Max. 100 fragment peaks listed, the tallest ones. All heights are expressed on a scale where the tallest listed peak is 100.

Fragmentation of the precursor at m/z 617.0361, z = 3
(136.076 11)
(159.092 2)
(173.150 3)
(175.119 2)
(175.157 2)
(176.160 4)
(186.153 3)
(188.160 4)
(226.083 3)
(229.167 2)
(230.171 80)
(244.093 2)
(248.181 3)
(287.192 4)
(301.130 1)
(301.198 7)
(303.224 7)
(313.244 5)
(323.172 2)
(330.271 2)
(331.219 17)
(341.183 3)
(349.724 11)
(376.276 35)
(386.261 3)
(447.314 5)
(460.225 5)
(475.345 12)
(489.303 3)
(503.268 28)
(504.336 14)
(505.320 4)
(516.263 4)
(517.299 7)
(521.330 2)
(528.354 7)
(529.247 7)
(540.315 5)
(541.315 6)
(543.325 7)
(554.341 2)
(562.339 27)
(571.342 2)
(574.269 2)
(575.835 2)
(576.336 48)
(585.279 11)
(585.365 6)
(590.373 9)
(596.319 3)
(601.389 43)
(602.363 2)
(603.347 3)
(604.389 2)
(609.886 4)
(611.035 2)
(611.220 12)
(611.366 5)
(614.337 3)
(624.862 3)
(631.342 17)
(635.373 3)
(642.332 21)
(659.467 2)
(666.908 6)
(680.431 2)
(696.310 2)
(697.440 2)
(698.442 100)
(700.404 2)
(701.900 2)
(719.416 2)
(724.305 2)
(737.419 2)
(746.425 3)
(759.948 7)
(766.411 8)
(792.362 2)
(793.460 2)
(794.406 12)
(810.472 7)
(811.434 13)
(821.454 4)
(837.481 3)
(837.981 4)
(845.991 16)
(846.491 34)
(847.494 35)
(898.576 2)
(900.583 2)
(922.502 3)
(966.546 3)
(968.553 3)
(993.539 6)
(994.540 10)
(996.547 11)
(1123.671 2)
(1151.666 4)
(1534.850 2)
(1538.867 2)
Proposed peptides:
  (tmt)-TWNYK(tmt)PPGAK(tmt) (99%)
Mods: a TMT 6/10/11-plex tag on the N-terminus, a TMT 6/10/11-plex tag on K5 and a TMT 6/10/11-plex tag on K10 | Molecular formula: C79[13C]12H140N17[15N]3O20 | Error: -0.1 ppm | Explained intensity: 55% | Cleavages seen: 9 of 9 | Precursor neutral mass: 1848.086 Da | Order not shown by the fragments: none
Assigned peaks: {"y5": 698.442, "tag ion": 230.171, "b5^2+": 576.336, "y4": 601.389, "y1": 376.276, "b3": 631.342, "b1": 331.219, "y3": 504.336, "b4": 794.406, "immonium Y": 136.076, "y5^2+": 349.724, "a4": 766.411, "b2": 517.299, "y6^2+": 528.354, "a1": 303.224, "y9^2+": 759.948, "y4^2+": 301.198, "y8^2+": 666.908, "precursor-NH3^3+": 611.366, "y2": 447.314, "y7^2+": 609.886, "b5": 1151.666, "internal-WNYK(tmt)": 821.454, "b6^2+": 624.862, "a2": 489.303, "a3": 603.347, "internal-NYK(tmt)": 635.373, "b8^2+": 701.900, "a5": 1123.671, "precursor-H2O^3+": 611.035, "internal-YK(tmt)": 521.330, "immonium W": 159.092, "b9^2+": 737.419, "internal-PPGA": 323.172, "internal-WN": 301.130}

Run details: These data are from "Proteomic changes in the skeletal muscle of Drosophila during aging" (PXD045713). Source species: Drosophila melanogaster. Sample conditions: run type: fraction series; strain: w1118; material: thorax (skeletal muscle), male; mixed conditions: age 1 week and 8 weeks; fraction: 13. Proteins were digested with trypsin. Acquisition: HCD on Orbitrap Fusion.